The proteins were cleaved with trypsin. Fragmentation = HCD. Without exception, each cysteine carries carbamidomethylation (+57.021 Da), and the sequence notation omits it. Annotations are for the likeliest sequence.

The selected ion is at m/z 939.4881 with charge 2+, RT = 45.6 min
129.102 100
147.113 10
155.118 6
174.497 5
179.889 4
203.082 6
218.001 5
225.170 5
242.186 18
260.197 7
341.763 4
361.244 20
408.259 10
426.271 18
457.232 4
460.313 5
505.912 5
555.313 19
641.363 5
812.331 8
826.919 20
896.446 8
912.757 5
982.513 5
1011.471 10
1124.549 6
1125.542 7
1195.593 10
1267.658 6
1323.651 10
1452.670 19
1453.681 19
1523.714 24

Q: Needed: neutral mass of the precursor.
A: It is 1876.962 Da, since (m/z − 1.00728) × 2 gives that value.

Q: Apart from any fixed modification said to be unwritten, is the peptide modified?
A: Yes, this peptide carries acetylation on the N-terminus.

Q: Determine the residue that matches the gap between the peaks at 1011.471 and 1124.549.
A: Subtraction gives 113.078, which matches the residue mass of leucine or isoleucine (L/I) (113.084).

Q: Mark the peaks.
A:
y1 +K 147.113
y2 +L 260.197
y3 +T 361.244
y4 +V 460.313
y7 +CFE 896.446
y8 +D 1011.471
y9 +L 1124.549
y10 +A 1195.593
y12 +GA 1323.651
y13 +E 1452.670
y14 +A 1523.714
b4 426.271
b5 +E 555.313
b10 982.513
y1-H2O 129.102
y2-H2O 242.186
b4-H2O 408.259
b11-NH3 1125.542
y13 M+1 1453.681

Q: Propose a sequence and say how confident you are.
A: [+42.0106]-ALKAEGAALDCFEVTLK
Match probability: 0.99

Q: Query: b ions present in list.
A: b4, b5 and b10.

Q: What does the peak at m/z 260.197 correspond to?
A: m/z 260.197, ion y2, the last 2 residues (LK), charge 1+.